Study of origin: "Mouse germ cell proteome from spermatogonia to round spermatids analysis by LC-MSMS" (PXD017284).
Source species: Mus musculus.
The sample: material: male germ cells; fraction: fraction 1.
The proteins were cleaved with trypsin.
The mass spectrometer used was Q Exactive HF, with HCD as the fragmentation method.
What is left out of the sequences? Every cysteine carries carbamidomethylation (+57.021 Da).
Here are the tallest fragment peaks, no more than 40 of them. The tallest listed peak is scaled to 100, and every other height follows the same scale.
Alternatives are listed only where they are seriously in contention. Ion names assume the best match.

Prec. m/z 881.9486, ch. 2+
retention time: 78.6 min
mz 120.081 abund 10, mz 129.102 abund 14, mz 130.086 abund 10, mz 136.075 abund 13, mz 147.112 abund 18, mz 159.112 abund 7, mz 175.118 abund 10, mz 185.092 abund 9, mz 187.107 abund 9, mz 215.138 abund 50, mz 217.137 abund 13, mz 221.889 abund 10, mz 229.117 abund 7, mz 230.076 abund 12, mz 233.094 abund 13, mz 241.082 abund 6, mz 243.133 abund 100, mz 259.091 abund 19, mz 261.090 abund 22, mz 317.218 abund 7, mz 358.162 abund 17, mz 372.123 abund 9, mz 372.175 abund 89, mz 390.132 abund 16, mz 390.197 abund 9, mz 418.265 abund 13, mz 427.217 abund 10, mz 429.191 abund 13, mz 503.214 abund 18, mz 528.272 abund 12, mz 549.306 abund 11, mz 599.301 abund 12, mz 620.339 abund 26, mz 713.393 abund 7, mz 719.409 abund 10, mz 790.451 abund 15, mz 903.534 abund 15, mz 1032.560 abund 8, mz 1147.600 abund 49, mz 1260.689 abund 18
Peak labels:
y1-H2O 129.102
y1-NH3 130.086
y1 147.112
a2 215.138
IN[+0.9840] internal 229.117
MT internal 233.094
EE-H2O internal 241.082
b2 243.133
EE internal 259.091
EM internal 261.090
y3 317.218
IN[+0.9840]E internal 358.162
EEM-H2O internal 372.123
b3 372.175
EEM internal 390.132
y4 418.265
b4 503.214
y5 549.306
y6 620.339
y7 719.409
y8 790.451
y9 903.534
y10 1032.560
y11 1147.600
y12 1260.689
Ranked matches:
#1 LEEMIN[+0.9840]ELAVAMTAVK (0.99)
Mods: deamidation on N6; Bond coverage: 13 of 15; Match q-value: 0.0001; Species: Mus musculus; Order taken from the database: L1-E2, A14-V15